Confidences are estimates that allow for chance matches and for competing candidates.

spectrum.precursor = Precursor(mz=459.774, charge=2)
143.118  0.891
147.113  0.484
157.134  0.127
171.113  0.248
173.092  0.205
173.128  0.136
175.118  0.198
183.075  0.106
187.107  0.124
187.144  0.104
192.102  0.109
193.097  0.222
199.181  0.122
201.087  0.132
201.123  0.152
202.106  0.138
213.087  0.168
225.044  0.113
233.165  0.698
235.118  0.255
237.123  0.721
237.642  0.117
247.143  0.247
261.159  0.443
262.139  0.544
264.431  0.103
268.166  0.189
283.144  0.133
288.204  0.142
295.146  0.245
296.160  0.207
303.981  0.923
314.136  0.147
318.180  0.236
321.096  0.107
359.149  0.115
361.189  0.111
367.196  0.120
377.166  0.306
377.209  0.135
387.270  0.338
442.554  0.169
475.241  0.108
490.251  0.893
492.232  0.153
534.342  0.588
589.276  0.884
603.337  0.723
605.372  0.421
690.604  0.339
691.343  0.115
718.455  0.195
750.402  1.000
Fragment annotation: 175.118 is y1 +R, 288.204 is y2 +I, 387.270 is y3 +V, 534.342 is y4 +F, 605.372 is y5 +A, 718.455 is y6 +L, 201.087 is b2 +EA, 183.075 is b2-H2O, 296.160 is b3-H2O, 367.196 is b4-H2O, 173.092 is a2
Proposed peptides:
1) EALAFVIR (almost certain)
Share of listed intensity explained: 17% | Bonds covered: 6 of 7 | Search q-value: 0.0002 | Protein match: Pescadillo homolog (PES1, E1BM72) | Residues: 341-348 | Precursor neutral mass: 917.533 Da | Order not shown by the fragments: E1-A2
Another precursor seems to contribute: GLFIIDDK, charge 2, m/z 460.76; its peaks: 147.113 is y1, 171.113 is b2, 262.139 is y2, 318.180 is b3, 377.166 is y3, 490.251 is y4, 750.402 is y6

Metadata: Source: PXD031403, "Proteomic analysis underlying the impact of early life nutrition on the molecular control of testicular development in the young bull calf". The sample material stems from Bos taurus. The proteins underwent trypsin digestion. Acquisition details: instrument Q Exactive, fragmentation HCD.